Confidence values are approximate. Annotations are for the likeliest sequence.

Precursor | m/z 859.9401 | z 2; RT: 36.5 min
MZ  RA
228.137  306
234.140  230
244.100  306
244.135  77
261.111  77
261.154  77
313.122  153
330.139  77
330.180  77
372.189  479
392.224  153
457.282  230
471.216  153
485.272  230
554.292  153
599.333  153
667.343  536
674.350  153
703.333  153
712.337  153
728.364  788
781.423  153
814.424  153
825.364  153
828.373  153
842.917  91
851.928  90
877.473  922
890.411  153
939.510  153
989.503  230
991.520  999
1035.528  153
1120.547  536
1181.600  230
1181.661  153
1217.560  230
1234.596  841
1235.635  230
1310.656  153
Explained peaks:
* 234.140 = y2 +SK
* 667.343 = y6
* 877.473 = y8 +PI
* 991.520 = y9 +N
* 1120.547 = y10 +E
* 1234.596 = y11 +N
* 674.350 = y12++ +L
* 372.189 = b3 +(pyro)-QIF
* 485.272 = b4 +L
* 728.364 = b6 +NE
* 1217.560 = y11-NH3
* 825.364 = b7-NH3
* 1035.528 = b9-NH3
* 1181.600 = b10-H2O
* 1310.656 = b11-NH3
* 457.282 = a4
* 471.216 = int(LNEN)
Ranking: {"(pyro)-QIFLNENPIFQGTSK": "99%"}
Modified residues: cyclisation to pyroglutamate on the N-terminus; Chemical formula: C79H119N19O24; Error: -1.1 ppm; Intensity explained: 67%; Order taken from the database: Q1-F3, P8-I9, F10-T13, S14-K15

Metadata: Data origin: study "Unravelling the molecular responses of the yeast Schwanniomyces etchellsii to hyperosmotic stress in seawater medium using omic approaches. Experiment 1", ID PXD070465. Sample conditions: organism: Schwanniomyces etchellsii; strain: CECT 11406; material: yeast cells. Proteins were cut into peptides with trypsin. Acquired on TripleTOF 6600+.